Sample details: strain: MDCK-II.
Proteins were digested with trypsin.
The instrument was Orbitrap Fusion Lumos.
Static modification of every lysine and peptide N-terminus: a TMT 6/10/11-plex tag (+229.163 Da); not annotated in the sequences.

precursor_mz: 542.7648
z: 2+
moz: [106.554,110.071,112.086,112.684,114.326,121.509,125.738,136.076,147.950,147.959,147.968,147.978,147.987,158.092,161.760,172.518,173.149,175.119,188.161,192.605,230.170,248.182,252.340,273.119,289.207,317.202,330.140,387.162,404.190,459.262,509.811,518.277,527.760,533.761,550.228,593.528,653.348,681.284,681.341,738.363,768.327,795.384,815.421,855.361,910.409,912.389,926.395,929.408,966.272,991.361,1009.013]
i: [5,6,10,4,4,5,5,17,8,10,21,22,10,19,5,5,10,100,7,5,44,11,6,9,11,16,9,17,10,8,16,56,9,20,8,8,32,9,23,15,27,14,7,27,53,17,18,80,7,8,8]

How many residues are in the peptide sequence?
9 amino acid residues.

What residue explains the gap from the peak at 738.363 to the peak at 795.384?
Peak-to-peak difference 57.021; matches glycine (G), residue mass 57.021.

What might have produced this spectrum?
SSGGYGGDR
Confidence: 99%
Runners-up: none close

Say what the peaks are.
| m/z | ion |
|---|---|
| 175.119 | y1 |
| 404.190 | y4 |
| 768.327 | y8 |
| 317.202 | b1 |
| 518.277 | b4 |
| 681.341 | b5 |
| 738.363 | b6 |
| 795.384 | b7 |
| 910.409 | b8 |
| 158.092 | y1-NH3 |
| 273.119 | y2-NH3 |
| 330.140 | y3-NH3 |
| 387.162 | y4-NH3 |
| 550.228 | y5-NH3 |
| 289.207 | a1 |
| 653.348 | a5 |
| 533.761 | prec-H2O 2+ |
| 112.086 | imm R-NH3 |
| 136.076 | imm Y |
| 230.170 | tag ion |

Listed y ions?
y1, y4 and y8.